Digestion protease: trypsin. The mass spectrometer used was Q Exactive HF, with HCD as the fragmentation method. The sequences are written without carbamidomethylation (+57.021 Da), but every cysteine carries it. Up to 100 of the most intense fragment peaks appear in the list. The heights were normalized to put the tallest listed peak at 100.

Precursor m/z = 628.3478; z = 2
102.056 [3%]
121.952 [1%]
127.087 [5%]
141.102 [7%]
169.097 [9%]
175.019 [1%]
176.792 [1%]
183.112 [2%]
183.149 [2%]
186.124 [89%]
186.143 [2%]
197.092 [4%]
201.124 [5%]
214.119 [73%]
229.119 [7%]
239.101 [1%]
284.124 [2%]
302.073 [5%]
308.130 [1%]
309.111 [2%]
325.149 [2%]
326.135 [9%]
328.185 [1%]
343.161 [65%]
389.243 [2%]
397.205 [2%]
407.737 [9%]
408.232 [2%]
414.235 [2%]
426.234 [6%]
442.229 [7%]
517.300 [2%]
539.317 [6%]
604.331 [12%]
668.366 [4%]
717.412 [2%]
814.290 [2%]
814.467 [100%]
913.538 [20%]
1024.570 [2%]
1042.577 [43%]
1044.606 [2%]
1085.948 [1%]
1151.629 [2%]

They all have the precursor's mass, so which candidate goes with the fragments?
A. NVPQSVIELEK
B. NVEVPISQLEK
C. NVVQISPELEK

Option B: NVEVPISQLEK. Matched ions (b and y): 3 for A, 11 for B and 4 for C.

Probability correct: 99%
Marked peaks: 389.243 = y3 +LEK, 517.300 = y4 +Q, 604.331 = y5 +S, 717.412 = y6 +I, 814.467 = y7 +P, 407.737 = y7^2, 913.538 = y8 +V, 1042.577 = y9 +E, 214.119 = b2 +NV, 343.161 = b3 +E, 442.229 = b4 +V, 1024.570 = y9-H2O, 197.092 = b2-NH3, 325.149 = b3-H2O, 326.135 = b3-NH3, 186.124 = a2, 414.235 = a4, 183.112 = int IS-H2O, 201.124 = int IS, 229.119 = int VE, 328.185 = int VEV, 426.234 = int PISQ, 539.317 = int PISQL, 668.366 = int PISQLE, 102.056 = immonium E